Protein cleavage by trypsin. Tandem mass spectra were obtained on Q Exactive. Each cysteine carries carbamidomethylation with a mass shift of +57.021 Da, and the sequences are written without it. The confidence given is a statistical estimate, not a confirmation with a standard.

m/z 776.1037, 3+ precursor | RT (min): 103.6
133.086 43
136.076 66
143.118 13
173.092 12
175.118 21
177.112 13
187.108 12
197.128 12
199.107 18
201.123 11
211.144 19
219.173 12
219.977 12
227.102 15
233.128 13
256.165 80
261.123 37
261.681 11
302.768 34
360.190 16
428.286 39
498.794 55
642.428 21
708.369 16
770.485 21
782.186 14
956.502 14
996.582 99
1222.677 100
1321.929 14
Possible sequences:
1) AALIPYVTAGFPEPEQALAVLR [0.90]
Modifications: none; Monoisotopic mass: 2325.2733 Da; Bonds covered: 6 of 21; Observed mass: 2325.289 Da
Peak labels: imm(Y) at 136.076; TA internal at 173.092; y1 at 175.118; PE-CO internal at 199.107; VT internal at 201.123; IP internal at 211.144; PE internal at 227.102; PY-CO internal at 233.128; b3 at 256.165; PY internal at 261.123; PYV internal at 360.190; y9(2+) at 498.794; y6 at 642.428; y7 at 770.485; y9 at 996.582; y11 at 1222.677